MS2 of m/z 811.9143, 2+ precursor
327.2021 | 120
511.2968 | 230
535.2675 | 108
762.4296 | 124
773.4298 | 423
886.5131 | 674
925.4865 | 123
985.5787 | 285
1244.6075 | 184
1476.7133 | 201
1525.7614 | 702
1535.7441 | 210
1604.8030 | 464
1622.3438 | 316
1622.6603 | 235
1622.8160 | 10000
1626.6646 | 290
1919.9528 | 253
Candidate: PPGIHFLYYSSVDK - very likely, 90%
Theoretical neutral mass: 1621.8140 Da; Backbone bonds with an ion: 5 of 13; Protein's organism: Mus musculus; Measured neutral mass: 1621.814 Da; Termini: one end was not made by the enzyme; Order taken from the database: P2-L7, S10-D13
Matched peaks: [(535.2675, "y(5)"), (762.4296, "b(7)"), (925.4865, "b(8)"), (1244.6075, "b(11)-H2O"), (1476.7133, "b(13)"), (1525.7614, "y(13)"), (1622.8160, "precursor")]

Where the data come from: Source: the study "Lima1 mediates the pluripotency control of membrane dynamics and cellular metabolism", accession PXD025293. Taxonomy: Mus musculus. Sample details: treatment: proximity-dependent biotinylation of Lima1 interactors; extract: anti-biotin antibody enrichment of biotinylated peptides. The digestion used trypsin. These spectra were measured on timsTOF Pro. The peak lists were processed by MaxQuant, which moves fragments of known charge to their 1+ m/z.